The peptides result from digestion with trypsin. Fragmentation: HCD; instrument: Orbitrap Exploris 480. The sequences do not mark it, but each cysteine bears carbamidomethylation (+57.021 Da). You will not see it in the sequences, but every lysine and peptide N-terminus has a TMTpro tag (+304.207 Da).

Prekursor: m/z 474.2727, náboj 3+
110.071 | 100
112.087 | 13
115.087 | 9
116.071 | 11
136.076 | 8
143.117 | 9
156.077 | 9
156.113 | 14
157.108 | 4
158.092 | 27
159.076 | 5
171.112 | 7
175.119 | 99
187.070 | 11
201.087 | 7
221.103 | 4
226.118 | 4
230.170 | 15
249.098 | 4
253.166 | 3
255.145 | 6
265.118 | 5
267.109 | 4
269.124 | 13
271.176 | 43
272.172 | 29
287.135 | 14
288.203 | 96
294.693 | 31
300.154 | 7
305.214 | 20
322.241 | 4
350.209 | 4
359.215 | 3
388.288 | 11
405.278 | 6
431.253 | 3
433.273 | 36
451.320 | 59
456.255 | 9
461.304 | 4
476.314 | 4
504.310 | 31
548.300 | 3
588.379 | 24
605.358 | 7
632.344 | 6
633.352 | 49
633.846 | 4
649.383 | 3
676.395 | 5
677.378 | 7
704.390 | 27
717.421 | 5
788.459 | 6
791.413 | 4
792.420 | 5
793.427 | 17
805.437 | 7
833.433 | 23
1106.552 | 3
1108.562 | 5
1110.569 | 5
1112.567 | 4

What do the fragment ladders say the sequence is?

Precursor: m/z 474.2727; charge: 3+; neutral mass: 1419.796 Da.

The y ladder begins at 19.018 (water plus a proton) and is read from the C-terminus:
y1 451.320: +432.302 = K(+304.21)
y2 588.379: +137.059 = H
y3 717.421: +129.042 = E
y4 788.459: +71.038 = A
The gap from the last y ion to the whole peptide (MH+) is 632.34, which corresponds to a gap, left open

b ladder, starting at 1.007 for a proton, read from the N-terminus:
b1 433.273: +432.266 = Q with the terminal +304.21
b2 504.310: +71.037 = A
b3 633.352: +129.042 = E
b4 704.390: +71.038 = A
b5 833.433: +129.043 = E
Mass difference, last b ion to MH+ minus H2O: 569.36 = possibly H + K(+304.21)

The peptide assignment is QAEAEHK, for which the calculated mass is 1419.797 Da.

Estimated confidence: 0.99
Peaks accounted for: 110.071 -> imm H; 201.087 -> int AE; 249.098 -> int EH-18; 267.109 -> int EH; 294.693 -> y2^2; 305.214 -> tag ion; 350.209 -> y3-18^2; 359.215 -> y3^2; 405.278 -> a1; 433.273 -> b1; 451.320 -> y1; 476.314 -> a2; 504.310 -> b2; 588.379 -> y2; 605.358 -> a3; 633.352 -> b3; 676.395 -> a4; 704.390 -> b4; 717.421 -> y3; 788.459 -> y4; 805.437 -> a5; 833.433 -> b5